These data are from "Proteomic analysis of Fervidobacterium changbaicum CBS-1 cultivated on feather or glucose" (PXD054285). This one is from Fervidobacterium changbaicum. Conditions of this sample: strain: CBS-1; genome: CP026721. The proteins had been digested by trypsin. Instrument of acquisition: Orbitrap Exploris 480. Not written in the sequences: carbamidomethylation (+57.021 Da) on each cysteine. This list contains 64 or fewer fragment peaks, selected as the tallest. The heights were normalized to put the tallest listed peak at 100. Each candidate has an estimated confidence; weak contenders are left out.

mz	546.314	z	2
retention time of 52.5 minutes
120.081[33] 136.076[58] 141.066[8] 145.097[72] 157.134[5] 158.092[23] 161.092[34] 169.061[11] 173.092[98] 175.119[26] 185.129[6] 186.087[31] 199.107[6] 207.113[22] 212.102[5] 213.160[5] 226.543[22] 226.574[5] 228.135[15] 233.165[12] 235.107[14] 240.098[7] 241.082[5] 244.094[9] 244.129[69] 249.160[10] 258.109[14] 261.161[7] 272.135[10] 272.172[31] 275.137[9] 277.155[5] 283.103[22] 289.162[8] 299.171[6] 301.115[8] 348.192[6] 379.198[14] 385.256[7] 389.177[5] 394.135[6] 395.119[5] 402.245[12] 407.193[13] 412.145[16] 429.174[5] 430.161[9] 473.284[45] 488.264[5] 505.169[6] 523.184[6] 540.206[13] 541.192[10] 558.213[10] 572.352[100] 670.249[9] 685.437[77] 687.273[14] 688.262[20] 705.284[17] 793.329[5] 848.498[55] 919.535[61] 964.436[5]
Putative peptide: TAAYIVAINR (99%)
Formula: C49H82N14O14; Monoisotopic mass: 1090.6135 Da; Intensity explained: 65%; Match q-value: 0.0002; Protein match: Glutamate dehydrogenase (CBS1_04315, A0ABX5QRC7); Protein positions: 405-414; Neutral mass: 1090.613 Da; Stretches of unproven order: T1-A2
Labelled peaks:
imm Y: 136.08
a2: 145.10
int AI-CO: 157.13
y1-NH3: 158.09
b2: 173.09
y1: 175.12
int AI: 185.13
int AY-CO: 207.11
int IV: 213.16
int IN: 228.14
int AY: 235.11
b3: 244.13
int YI-CO: 249.16
y2-NH3: 272.14
int YI: 277.16
y2: 289.16
int AIN: 299.17
int AYI: 348.19
a4: 379.20
y3: 402.25
b4: 407.19
y4: 473.28
y5: 572.35
y6: 685.44
y7: 848.50
y8: 919.54